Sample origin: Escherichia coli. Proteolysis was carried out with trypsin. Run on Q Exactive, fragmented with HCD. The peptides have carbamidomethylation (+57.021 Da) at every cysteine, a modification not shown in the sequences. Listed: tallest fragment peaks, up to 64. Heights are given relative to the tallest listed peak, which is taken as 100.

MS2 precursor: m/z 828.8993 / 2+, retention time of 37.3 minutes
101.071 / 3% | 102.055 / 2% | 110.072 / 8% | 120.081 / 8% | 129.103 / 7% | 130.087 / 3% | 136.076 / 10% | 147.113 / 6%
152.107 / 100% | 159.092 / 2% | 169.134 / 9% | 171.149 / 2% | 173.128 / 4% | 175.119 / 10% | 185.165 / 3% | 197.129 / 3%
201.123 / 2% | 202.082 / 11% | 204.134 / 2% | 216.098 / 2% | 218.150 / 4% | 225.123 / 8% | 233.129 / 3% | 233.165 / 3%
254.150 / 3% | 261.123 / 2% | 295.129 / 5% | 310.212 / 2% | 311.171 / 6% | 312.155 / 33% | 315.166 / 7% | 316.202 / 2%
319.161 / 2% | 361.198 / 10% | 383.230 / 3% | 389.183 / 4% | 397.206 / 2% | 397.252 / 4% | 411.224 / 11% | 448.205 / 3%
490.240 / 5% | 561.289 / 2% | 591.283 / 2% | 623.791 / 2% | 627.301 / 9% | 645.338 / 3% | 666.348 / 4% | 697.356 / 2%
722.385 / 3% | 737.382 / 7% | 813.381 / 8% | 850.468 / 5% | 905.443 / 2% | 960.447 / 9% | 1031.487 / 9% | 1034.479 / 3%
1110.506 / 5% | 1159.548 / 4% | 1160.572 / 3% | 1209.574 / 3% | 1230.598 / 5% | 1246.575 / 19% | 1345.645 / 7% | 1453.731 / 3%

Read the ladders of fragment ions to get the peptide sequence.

The precursor is at m/z 828.8993, its charge is 2+, and its neutral mass is 1655.784 Da.

Starting from water plus a proton (19.018), the y series reads from the C-terminus:
y1 175.119: +156.101 = R
y2 361.198: +186.079 = W
y3 490.240: +129.042 = E
y4 627.301: +137.061 = H
y5 813.381: +186.080 = W
y6 960.447: +147.066 = F
y7 1031.487: +71.040 = A
y8 1159.548: +128.061 = Q
y9 1246.575: +87.027 = S
y10 1345.645: +99.070 = V
Taking the last y ion from MH+ leaves 311.15 = a gap (residues unknown)

Starting from a proton (1.007), the b series reads from the N-terminus:
b 312.155: +311.148 = a gap (residues unknown)
b 411.224: +99.069 = V
b 697.356: +286.132 = a gap (residues unknown)

That gives <gap 311.148>VSQAFWHEWR; these steps do not settle the rest.

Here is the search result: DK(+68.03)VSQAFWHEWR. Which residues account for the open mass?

DK(+68.03) accounts for the 311.148 gap (calc. 311.148).
Total: 1655.784 Da calculated, 1655.784 Da from the precursor.

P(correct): 0.99
Labelled peaks: 312.155 is b_2; 1246.575 is y_9; 411.224 is b_3; 361.198 is y_2; 175.119 is y_1; 627.301 is y_4; 1031.487 is y_7; 960.447 is y_6; 110.072 is imm. H; 120.081 is imm. F; 813.381 is y_5; 315.166 is VSQ internal; 1345.645 is y_10; 490.240 is y_3; 295.129 is b_2-NH3; 1159.548 is y_8; 101.071 is imm. Q; 383.230 is a_3; 623.791 is y_9++; 697.356 is b_6; 159.092 is imm. W; 102.055 is imm. E